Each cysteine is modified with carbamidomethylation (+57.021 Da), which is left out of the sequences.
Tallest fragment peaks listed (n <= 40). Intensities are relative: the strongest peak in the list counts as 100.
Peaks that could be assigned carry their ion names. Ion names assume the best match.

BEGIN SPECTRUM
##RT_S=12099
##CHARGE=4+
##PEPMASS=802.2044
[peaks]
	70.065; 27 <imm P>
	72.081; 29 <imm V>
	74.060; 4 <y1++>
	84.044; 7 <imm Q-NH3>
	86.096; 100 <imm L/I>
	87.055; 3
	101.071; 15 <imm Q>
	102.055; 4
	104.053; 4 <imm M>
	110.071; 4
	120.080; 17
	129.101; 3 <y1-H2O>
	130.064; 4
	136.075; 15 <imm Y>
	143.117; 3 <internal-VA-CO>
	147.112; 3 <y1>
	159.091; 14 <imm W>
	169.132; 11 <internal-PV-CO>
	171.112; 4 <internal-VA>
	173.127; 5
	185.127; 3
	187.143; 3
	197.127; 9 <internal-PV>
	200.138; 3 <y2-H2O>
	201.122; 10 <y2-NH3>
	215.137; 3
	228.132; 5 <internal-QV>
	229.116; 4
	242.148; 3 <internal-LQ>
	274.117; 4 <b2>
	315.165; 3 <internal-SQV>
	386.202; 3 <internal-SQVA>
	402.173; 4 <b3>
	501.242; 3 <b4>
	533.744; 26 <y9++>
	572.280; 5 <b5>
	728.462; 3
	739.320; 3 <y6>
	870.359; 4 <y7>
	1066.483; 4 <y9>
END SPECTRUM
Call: WSQVAPPVLKRPILQSLLLPVMDQDYAK (0.90)
PTMs: none; Error: +4.7 ppm; Explained intensity: 86%; Protein's organism: Homo sapiens; Neutral mass: 3204.788 Da; Residues the ladder does not order: W1-S2, P6-L19, P20-V21, D23-A27

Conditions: The sample was obtained from Homo sapiens. The digesting enzyme was trypsin. The data were collected using HCD fragmentation.